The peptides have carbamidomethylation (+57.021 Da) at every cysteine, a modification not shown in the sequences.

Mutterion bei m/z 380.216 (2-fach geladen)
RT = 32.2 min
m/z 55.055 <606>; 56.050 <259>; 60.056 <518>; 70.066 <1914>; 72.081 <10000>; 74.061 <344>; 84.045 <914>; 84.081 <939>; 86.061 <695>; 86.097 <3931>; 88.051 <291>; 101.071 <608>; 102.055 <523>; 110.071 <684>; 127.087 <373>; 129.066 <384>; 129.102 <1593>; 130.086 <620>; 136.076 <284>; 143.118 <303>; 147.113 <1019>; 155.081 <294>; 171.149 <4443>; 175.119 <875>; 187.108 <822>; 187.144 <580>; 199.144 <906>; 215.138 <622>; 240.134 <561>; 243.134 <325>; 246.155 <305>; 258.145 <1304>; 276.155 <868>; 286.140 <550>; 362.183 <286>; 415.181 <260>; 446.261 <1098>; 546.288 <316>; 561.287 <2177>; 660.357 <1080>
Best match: VVDGLEK, high, 99%
Modifications: none
Calculated mass: 758.4174 Da
Matched intensity: 75%
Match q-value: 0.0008
Protein: Catechol O-methyltransferase (Comt, O88587)
Taxon: Mus musculus
Neutral mass: 758.417 Da
Annotation: {"imm. V": 72.08, "a2": 171.15, "imm. L/I": 86.10, "y5": 561.29, "y1-H2O": 129.10, "y2-H2O": 258.15, "y4": 446.26, "y6": 660.36, "y1": 147.11, "imm. K-NH3": 84.08, "imm. E-H2O": 84.05, "b2": 199.14, "y2": 276.16, "internal LE-CO": 215.14, "y1-NH3": 130.09, "internal DGL": 286.14, "imm. E": 102.06, "internal LE": 243.13, "internal DGLE": 415.18}

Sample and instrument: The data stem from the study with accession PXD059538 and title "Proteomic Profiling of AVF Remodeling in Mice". The specimen is from Mus musculus. Sample details: material: inferior vena cava tissue; time: postoperative day 7. Digested with trypsin. Spectrometer: Q Exactive HF.